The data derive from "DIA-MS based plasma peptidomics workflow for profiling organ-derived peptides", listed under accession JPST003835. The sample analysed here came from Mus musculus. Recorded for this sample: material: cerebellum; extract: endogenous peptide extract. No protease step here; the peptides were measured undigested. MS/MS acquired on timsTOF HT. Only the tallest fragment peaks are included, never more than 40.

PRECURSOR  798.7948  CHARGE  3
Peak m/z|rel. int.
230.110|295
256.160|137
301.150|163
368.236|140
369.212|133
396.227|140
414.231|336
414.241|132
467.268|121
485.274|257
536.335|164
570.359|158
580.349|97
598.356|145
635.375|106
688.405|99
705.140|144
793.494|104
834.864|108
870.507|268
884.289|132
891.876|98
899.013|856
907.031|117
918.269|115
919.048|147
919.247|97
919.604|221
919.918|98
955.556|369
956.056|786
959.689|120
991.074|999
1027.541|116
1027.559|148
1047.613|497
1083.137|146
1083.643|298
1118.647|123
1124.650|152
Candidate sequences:
* ASAALALGSSLALKLPETRGQVLQ, 0.90
PTMs: none | Molecular formula: C105H184N30O33 | Calculated mass: 2393.3642 Da | Error: -0.7 ppm | Bond coverage: 9 of 23 | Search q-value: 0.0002 | Protein match: Synaptic vesicle glycoprotein 2A (Sv2a, Q9JIS5) | Position in protein: 719-742 | Species: Mus musculus | Observed mass: 2393.363 Da
Peak assignments: y19++ at 991.074, y17++ at 899.013, y18++ isotope at 956.056, y20++ at 1047.613, y18++ at 955.556, b5+ at 414.231, y21++ isotope at 1083.643, b3+ at 230.110, y16++ at 870.507, b6+ at 485.274, b4+ at 301.150, a7+ at 570.359, b23++ at 1124.650, y9+ at 1027.559, y21++ at 1083.137, b7+ at 598.356, b5-H2O+ at 396.227, y22++ at 1118.647, b6-H2O+ at 467.268, b7-H2O+ at 580.349